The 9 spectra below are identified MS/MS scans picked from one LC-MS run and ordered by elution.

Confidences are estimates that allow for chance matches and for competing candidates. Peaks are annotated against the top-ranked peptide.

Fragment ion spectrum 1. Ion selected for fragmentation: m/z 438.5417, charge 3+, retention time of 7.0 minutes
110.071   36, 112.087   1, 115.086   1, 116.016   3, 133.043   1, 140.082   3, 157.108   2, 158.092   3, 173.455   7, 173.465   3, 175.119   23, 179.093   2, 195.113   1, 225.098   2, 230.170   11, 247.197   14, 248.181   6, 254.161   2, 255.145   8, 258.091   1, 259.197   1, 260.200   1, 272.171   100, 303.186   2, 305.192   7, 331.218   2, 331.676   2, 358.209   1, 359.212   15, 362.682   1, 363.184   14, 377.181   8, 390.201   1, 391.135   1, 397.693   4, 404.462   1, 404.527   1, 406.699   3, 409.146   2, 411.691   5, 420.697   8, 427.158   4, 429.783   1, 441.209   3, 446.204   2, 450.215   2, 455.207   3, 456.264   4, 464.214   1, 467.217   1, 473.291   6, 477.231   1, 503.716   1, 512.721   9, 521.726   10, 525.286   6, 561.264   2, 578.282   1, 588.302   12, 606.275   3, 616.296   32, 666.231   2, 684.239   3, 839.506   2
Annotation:
imm. H: 110.071
imm. R-17: 112.087
imm. C(cam): 133.043
y1-18: 157.108
y1-17: 158.092
y1: 175.119
internal-HS: 225.098
cleaved tag: 230.170
y2-18: 254.161
y2-17: 255.145
internal-PC[+57.0215]: 258.091
y2: 272.171
a1: 331.218
b1: 359.212
b4^2+: 377.181
b5-18^2+: 411.691
b5^2+: 420.697
internal-HSSD: 427.158
b6-18^2+: 455.207
b2: 456.264
b6^2+: 464.214
b7-18^2+: 512.721
b7^2+: 521.726
y5: 561.264
a3: 588.302
b3: 616.296
internal-PC[+57.0215]HSSD: 684.239
Proposed peptides:
1. [+229.1629]-EPC[+57.0215]HSSDPR (99%)
Share of listed intensity explained: 73%

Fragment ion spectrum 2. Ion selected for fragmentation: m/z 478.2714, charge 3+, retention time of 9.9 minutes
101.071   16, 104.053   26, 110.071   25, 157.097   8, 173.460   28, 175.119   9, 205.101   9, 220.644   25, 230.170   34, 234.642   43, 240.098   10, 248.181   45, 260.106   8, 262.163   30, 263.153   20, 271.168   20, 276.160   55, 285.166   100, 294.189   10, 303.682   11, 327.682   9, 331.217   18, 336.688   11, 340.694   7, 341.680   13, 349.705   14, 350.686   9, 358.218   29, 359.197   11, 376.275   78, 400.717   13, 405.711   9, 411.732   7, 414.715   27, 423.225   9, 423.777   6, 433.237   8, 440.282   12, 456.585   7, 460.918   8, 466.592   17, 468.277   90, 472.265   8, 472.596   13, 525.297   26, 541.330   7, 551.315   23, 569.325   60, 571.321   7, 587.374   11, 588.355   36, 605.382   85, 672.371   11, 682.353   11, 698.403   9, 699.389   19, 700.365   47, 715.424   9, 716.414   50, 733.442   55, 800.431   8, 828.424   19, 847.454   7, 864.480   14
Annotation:
imm. Q: 101.071
imm. M: 104.053
imm. H: 110.071
cleaved tag: 230.170
b2^2+: 234.642
internal-MQ: 260.106
b3-18^2+: 276.160
b3^2+: 285.166
y3-18^2+: 294.189
b1: 331.217
b4-18^2+: 341.680
b4^2+: 350.686
y4-18^2+: 358.218
y1: 376.275
b5-18^2+: 405.711
b5^2+: 414.715
a2: 440.282
b2: 468.277
prec-18^3+: 472.265
prec-17^3+: 472.596
a3: 541.330
b3-18: 551.315
b3: 569.325
y3-18: 587.374
y3-17: 588.355
y3: 605.382
a4: 672.371
b4-18: 682.353
b4: 700.365
y4-18: 715.424
y4-17: 716.414
y4: 733.442
a5: 800.431
b5: 828.424
y5-17: 847.454
y5: 864.480
Proposed peptides:
1. [+229.1629]-THTMQQTK[+229.1629] (99%)
Share of listed intensity explained: 73%

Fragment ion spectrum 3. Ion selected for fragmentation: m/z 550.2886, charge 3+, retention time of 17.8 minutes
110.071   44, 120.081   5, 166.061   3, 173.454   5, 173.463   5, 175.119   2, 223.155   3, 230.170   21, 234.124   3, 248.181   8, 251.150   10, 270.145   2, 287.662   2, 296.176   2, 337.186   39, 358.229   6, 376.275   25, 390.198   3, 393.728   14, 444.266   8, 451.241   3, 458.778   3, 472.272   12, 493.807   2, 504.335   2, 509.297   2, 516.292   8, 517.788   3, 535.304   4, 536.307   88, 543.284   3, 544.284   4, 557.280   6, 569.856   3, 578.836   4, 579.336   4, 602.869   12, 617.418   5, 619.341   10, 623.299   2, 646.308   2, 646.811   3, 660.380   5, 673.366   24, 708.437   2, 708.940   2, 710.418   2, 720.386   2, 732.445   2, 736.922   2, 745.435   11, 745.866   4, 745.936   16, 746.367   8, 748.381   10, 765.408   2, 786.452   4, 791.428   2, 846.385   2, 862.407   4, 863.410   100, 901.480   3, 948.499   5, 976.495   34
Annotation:
imm. H: 110.071
imm. F: 120.081
internal-LH-28: 223.155
cleaved tag: 230.170
internal-LH: 251.150
y3^2+: 337.186
b1: 358.229
y1: 376.275
y4^2+: 393.728
y5^2+: 451.241
b2: 472.272
y2: 536.307
prec-18^3+: 544.284
b7^2+: 557.280
b3: 619.341
y3: 673.366
a4: 720.386
b4: 748.381
y4: 786.452
b5-17: 846.385
b5: 863.410
y5: 901.480
a6: 948.499
b6: 976.495
Proposed peptides:
1. [+229.1629]-QNFEDLHC[+57.0215]K[+229.1629] (99%)
Share of listed intensity explained: 74%

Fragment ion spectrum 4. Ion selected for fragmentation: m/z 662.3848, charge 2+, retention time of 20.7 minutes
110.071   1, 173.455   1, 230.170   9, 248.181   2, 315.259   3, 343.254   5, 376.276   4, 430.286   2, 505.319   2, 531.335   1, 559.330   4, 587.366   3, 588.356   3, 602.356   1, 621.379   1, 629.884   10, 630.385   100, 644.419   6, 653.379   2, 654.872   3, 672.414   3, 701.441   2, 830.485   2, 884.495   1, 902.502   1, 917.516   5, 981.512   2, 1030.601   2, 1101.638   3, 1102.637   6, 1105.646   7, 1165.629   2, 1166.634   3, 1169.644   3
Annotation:
cleaved tag: 230.170
a1: 315.259
b1: 343.254
y1: 376.276
b2: 430.286
y2: 505.319
a3: 531.335
b3: 559.330
y3-64: 588.356
prec-64^2+: 630.385
a4: 644.419
prec-18^2+: 653.379
b4: 672.414
y4-64: 701.441
y5-64: 830.485
b6-64: 884.495
y6-64: 917.516
y6: 981.512
Proposed peptides:
1. [+229.1629]-LSEIM[+15.9949]EK[+229.1629] (90%)
Share of listed intensity explained: 76%

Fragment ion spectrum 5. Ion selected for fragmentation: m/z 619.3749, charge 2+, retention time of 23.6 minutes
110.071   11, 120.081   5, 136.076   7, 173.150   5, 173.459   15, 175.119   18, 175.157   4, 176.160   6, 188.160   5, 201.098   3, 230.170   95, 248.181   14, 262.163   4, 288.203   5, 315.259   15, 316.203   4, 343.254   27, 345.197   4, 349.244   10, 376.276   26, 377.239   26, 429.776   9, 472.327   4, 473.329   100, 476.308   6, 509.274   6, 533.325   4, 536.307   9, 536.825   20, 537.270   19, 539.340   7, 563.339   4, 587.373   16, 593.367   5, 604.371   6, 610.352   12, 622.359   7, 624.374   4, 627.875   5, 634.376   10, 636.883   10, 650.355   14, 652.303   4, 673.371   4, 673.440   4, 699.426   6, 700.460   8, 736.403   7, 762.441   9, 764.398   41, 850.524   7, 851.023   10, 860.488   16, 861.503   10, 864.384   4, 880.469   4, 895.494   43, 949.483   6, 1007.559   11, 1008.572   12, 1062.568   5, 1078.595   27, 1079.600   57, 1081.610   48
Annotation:
imm. F: 120.081
cleaved tag: 230.170
a1: 349.244
y1: 376.276
b1: 377.239
y2: 473.329
b2: 476.308
b3: 563.339
y3: 604.371
b4: 634.376
y5: 762.441
y6: 861.503
Proposed peptides:
1. [+229.1629]-FVSAMPK[+229.1629] (99%)
Share of listed intensity explained: 33%

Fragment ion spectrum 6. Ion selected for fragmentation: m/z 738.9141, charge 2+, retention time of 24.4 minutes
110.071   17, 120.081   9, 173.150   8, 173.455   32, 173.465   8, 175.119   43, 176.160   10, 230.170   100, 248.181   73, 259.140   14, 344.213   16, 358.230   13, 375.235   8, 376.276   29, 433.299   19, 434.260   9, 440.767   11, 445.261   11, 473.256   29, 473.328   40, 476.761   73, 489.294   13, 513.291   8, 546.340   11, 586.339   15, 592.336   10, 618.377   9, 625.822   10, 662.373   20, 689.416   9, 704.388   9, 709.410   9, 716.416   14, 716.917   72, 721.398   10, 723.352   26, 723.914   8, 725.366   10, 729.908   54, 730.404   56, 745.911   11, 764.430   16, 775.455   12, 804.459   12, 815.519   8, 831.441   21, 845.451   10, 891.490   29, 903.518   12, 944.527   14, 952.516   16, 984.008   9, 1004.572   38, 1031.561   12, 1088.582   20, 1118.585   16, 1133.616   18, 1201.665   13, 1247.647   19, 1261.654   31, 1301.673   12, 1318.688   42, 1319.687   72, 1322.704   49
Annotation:
y1: 175.119
cleaved tag: 230.170
y2-17: 259.140
b1: 344.213
a2: 445.261
b2: 473.256
b3: 586.339
prec-18^2+: 729.908
prec-18^2+ iso1: 730.404
y8: 804.459
b6: 831.441
y9: 891.490
b7: 944.527
y10: 1004.572
b8: 1031.561
b9: 1088.582
y11: 1133.616
b10: 1201.665
Proposed peptides:
1. [+229.1629]-NELSGTLSGLTR (99%)
Share of listed intensity explained: 35%
Likely also present: [+229.1629]-GFVEIQTPK[+229.1629] (2+, m/z 738.95): y1 376.276, b2 434.260, y2 473.328, b4 662.373, b5 775.455, y5 815.519, b6 903.518

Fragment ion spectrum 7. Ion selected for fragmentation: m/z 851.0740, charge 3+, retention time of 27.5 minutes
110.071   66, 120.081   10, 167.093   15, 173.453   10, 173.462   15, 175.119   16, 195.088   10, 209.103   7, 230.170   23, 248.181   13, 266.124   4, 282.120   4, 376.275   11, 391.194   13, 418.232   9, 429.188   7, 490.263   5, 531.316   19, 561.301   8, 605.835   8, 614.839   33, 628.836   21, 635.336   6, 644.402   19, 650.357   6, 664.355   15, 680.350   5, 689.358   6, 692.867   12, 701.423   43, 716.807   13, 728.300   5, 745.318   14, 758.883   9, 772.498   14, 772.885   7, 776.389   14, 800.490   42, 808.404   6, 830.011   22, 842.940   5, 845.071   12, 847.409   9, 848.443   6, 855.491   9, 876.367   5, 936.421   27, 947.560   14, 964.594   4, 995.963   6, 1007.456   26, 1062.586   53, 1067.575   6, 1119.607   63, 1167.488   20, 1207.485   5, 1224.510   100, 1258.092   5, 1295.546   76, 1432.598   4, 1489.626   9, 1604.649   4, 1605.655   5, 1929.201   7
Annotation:
imm. H: 110.071
imm. F: 120.081
internal-GH-28: 167.093
y1: 175.119
internal-GH: 195.088
internal-HA: 209.103
cleaved tag: 230.170
internal-GHA: 266.124
y3: 391.194
b2: 418.232
y4: 490.263
b3: 531.316
y5: 561.301
b10^2+: 628.836
b4: 644.402
b11^2+: 664.355
y6: 689.358
b12^2+: 692.867
b5: 701.423
y13^2+: 716.807
y14^2+: 745.318
a6: 772.498
b13^2+: 772.885
y7: 776.389
b6: 800.490
b14^2+: 808.404
prec-18^3+: 845.071
y16^2+: 876.367
y8: 936.421
b7: 947.560
b17^2+: 995.963
y9: 1007.456
b8: 1062.586
b9: 1119.607
y10: 1167.488
y11-17: 1207.485
y11: 1224.510
y12: 1295.546
y13: 1432.598
y14: 1489.626
y15: 1604.649
y15 iso1: 1605.655
Proposed peptides:
1. [+229.1629]-GMLLGVFDGHAGC[+57.0215]AC[+57.0215]SQAVSER (99%)
Share of listed intensity explained: 81%

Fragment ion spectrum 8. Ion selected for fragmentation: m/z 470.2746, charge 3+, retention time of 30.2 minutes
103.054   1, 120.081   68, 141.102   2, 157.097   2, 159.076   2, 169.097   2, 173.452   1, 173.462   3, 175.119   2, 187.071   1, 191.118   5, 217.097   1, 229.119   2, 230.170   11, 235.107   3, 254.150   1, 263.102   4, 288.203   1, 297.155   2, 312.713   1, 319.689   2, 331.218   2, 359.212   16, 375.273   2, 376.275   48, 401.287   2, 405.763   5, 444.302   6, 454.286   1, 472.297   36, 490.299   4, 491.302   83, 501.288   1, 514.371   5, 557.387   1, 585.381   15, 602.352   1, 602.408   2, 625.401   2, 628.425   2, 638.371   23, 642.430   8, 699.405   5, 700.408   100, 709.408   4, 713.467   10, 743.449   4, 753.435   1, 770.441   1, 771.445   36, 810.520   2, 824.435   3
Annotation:
imm. F: 120.081
internal-DA-28: 159.076
internal-DA: 187.071
internal-LD: 229.119
cleaved tag: 230.170
internal-FD-28: 235.107
internal-FD: 263.102
y3^2+: 319.689
a1: 331.218
b1: 359.212
y1: 376.275
a2: 444.302
b2-18: 454.286
b2: 472.297
y2: 491.302
a3: 557.387
b3: 585.381
y3: 638.371
b4: 700.408
y4: 709.408
a5: 743.449
b5-18: 753.435
b5: 771.445
y5: 824.435
Proposed peptides:
1. [+229.1629]-EILDAFDK[+229.1629] (99%)
Share of listed intensity explained: 86%

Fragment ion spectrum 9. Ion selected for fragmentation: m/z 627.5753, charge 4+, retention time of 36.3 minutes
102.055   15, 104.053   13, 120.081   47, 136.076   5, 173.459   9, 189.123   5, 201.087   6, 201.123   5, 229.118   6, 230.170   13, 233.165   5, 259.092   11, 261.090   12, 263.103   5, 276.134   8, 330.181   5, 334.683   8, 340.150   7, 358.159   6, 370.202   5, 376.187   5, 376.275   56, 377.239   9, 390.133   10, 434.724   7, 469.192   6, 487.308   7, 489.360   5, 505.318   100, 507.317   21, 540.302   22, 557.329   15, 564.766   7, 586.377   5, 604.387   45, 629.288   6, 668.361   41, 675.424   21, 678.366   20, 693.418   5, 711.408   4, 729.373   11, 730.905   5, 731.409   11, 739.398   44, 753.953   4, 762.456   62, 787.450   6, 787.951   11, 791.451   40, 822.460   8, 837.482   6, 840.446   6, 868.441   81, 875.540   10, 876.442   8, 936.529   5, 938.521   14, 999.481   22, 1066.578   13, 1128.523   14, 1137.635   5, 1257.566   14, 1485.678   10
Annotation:
imm. E: 102.055
imm. M: 104.053
imm. F: 120.081
imm. Y: 136.076
internal-AE: 201.087
internal-IS: 201.123
internal-LD: 229.118
cleaved tag: 230.170
internal-EE: 259.092
internal-EM: 261.090
internal-DF: 263.103
internal-ELD-18: 340.150
internal-ELD: 358.159
internal-LDF: 376.187
y1: 376.275
b1: 377.239
internal-EME: 390.133
y2-18: 487.308
y2: 505.318
b2: 540.302
y3-18: 586.377
y3: 604.387
b3: 668.361
y4: 675.424
a4: 711.408
b4: 739.398
y5: 762.456
a5: 840.446
b5: 868.441
y6: 875.540
y13-17^2+: 876.442
b6: 999.481
b7: 1128.523
y8: 1137.635
b8: 1257.566
b10: 1485.678
Proposed peptides:
1. [+229.1629]-FYQAEMEELDFISAVEK[+229.1629] (99%)
Share of listed intensity explained: 74%

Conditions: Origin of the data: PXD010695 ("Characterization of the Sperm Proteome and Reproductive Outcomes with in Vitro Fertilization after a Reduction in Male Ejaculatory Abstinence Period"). Source organism: Homo sapiens. Sample conditions: material: sperm from semen; clinical group: normal. Proteolytic enzyme: trypsin. Data were collected with HCD fragmentation on Orbitrap Fusion.